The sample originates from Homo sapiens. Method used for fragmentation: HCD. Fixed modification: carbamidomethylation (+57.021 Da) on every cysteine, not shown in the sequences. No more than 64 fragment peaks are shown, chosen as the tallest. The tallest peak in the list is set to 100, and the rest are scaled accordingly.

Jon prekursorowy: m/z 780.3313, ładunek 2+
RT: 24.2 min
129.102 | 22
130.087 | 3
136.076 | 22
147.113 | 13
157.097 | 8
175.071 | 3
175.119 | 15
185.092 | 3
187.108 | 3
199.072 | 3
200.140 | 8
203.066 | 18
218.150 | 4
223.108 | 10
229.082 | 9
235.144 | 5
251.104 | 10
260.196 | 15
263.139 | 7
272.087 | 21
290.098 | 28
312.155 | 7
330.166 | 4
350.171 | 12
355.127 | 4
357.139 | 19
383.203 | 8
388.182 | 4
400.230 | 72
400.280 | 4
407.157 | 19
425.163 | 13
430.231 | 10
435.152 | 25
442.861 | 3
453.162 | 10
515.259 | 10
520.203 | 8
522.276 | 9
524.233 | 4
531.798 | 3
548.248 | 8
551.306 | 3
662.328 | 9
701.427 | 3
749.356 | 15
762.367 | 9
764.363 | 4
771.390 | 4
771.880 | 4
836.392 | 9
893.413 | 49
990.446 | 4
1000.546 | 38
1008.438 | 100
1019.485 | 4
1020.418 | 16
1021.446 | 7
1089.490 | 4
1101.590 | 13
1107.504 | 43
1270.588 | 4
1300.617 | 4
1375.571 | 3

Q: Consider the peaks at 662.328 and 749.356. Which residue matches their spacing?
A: The gap equals 87.028 and corresponds to serine (S), which has a residue mass of 87.032.

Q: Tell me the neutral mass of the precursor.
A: 1558.648 Da, i.e. (m/z − 1.00728) × 2.

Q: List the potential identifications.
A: SDSYVDGSSFDPQR
Reliability: 0.99

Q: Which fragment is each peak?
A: imm(Y) at 136.076, a2 at 175.071, y1 at 175.119, b2 at 203.066, int(SY-28) at 223.108, int(YV-28) at 235.144, int(SY) at 251.104, int(YV) at 263.139, b3-18 at 272.087, b3 at 290.098, int(SYV) at 350.171, y3-17 at 383.203, y3 at 400.230, b4-18 at 435.152, b4 at 453.162, y4 at 515.259, y5 at 662.328, y6 at 749.356, y7 at 836.392, y8 at 893.413, y9 at 1008.438, y10-18 at 1089.490, y10 at 1107.504

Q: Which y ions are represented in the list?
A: y1, y3, y4, y5, y6, y7, y8, y9 and y10.